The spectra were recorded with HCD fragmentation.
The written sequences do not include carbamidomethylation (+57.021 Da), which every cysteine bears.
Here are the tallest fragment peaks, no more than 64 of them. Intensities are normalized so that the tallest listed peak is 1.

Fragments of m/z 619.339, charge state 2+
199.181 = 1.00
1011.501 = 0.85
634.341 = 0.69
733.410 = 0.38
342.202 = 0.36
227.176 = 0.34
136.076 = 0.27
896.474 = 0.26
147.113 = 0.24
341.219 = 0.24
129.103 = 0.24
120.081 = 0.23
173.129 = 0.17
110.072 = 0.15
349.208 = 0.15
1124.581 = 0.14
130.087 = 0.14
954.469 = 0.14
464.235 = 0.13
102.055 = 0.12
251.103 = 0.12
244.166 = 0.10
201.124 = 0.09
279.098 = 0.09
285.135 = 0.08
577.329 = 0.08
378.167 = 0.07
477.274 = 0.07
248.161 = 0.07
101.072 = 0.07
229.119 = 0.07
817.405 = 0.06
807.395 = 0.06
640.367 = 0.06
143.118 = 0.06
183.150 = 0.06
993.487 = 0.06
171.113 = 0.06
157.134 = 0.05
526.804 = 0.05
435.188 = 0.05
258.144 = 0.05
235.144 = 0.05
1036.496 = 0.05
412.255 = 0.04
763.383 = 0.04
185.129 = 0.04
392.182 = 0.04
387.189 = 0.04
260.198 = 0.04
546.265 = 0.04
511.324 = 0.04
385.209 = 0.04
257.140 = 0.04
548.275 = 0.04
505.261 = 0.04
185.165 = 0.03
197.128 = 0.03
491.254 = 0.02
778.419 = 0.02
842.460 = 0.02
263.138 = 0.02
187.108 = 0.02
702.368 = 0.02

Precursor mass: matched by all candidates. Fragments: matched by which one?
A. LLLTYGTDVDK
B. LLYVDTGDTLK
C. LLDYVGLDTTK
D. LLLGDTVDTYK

The answer is LLDYVGLDTTK, option C. A count of matched b and y ions gives 4 for A, 6 for B, 12 for C and 4 for D.

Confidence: firm
Ion assignments:
mz,ion
129.103,y1-H2O
130.087,y1-NH3
136.076,imm Y
143.118,internal GL-CO
147.113,y1
171.113,internal GL
199.181,a2
201.124,internal LD-CO
227.176,b2
229.119,internal LD
235.144,internal YV-CO
248.161,y2
251.103,internal DY-CO
263.138,internal YV
279.098,internal DY
342.202,b3
349.208,y3
378.167,internal DYV
385.209,internal VGLD
387.189,internal GLDT
392.182,internal LDY
435.188,internal DYVG
464.235,y4
477.274,a4
491.254,internal LDYV
505.261,b4
634.341,y6
733.410,y7
896.474,y8
993.487,y9-H2O
1011.501,y9
1124.581,y10